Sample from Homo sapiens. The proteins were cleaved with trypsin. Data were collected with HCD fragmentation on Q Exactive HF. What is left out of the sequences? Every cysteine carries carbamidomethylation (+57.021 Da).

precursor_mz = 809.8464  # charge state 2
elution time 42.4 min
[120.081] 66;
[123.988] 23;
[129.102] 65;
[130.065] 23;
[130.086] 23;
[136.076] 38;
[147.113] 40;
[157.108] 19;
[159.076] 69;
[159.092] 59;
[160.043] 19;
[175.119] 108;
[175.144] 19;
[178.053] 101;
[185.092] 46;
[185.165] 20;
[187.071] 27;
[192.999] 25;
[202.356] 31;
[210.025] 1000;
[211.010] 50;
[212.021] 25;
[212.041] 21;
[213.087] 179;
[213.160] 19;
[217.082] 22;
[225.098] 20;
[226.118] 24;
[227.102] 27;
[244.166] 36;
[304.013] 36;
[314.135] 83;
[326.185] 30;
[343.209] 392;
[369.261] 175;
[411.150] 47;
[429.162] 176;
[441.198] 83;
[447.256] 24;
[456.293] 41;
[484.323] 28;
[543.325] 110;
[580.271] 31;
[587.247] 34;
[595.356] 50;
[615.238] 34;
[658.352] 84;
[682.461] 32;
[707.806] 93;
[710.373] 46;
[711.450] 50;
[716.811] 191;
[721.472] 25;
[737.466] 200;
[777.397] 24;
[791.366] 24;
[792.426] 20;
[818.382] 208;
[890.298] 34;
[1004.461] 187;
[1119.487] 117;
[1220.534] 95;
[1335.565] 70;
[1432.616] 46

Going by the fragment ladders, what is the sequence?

The neutral mass of the precursor (m/z 809.8464, 2+) is 1617.678 Da.

For the y series, read from the C-terminus and start from water plus a proton (19.018):
y1 175.119: +156.101 = R
y3 343.209: +168.090 = tentatively A + P, order unknown
y4 456.293: +113.084 = L/I
y5 543.325: +87.032 = S
y6 658.352: +115.027 = D
y7 818.382: +160.030 = C(+57.02)
y8 1004.461: +186.079 = W
y9 1119.487: +115.026 = D
y10 1220.534: +101.047 = T
y11 1335.565: +115.031 = D
y12 1432.616: +97.051 = P
Difference between MH+ and the last y ion: 186.07 = tentatively W, or A + D, or E + G, order unknown

Sequence with mass gaps: [gap 186.07]PDTDWCDSL[gap 168.090]R. Each L may be isoleucine.

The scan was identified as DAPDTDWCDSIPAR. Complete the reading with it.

DA weighs 186.064, for the gap of 186.07.
PA weighs 168.090, for the gap of 168.090.
The whole peptide comes to 1617.673 Da, against 1617.678 measured.

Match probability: 0.99
Fragment ions: 157.108 y1-H2O, 159.076 a2, 159.092 W immonium, 175.119 y1, 187.071 b2, 314.135 internal PDT, 326.185 y3-NH3, 343.209 y3, 429.162 internal PDTD, 456.293 y4, 543.325 y5, 615.238 internal PDTDW, 658.352 y6, 707.806 y12-H2O^2, 716.811 y12^2, 818.382 y7, 1004.461 y8, 1119.487 y9, 1220.534 y10, 1335.565 y11, 1432.616 y12